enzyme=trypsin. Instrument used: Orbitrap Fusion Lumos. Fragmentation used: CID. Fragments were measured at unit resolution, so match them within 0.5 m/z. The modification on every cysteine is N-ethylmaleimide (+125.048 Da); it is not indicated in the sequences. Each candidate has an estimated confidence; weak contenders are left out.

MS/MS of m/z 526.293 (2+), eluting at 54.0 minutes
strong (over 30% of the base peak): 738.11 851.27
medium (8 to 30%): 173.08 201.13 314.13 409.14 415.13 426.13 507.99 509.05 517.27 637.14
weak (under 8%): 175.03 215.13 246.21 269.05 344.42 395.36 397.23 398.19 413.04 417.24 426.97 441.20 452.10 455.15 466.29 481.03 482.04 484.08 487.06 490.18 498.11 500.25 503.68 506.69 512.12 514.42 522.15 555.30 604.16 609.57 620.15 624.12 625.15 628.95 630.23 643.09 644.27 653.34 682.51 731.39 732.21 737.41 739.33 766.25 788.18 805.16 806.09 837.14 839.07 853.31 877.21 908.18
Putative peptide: SIITDIYAR
Confidence: confident, 99%
Mods: none
Monoisotopic mass: 1050.5710 Da
Matched intensity: 74%
Bonds covered: 7 of 8
Observed mass: 1050.571 Da
Order not fixed by the main ion series: S1-I2
Ion assignments: 246.21: y2; 409.14: y3; 522.15: y4; 637.14: y5; 738.11: y6; 851.27: y7; 426.13: y7++; 201.13: b2; 314.13: b3; 415.13: b4; 643.09: b6; 806.09: b7; 877.21: b8; 620.15: y5-NH3; 397.23: b4-H2O; 512.12: b5-H2O; 625.15: b6-H2O; 788.18: b7-H2O; 173.08: a2; 517.27: parent-H2O++; 644.27: b6 M+1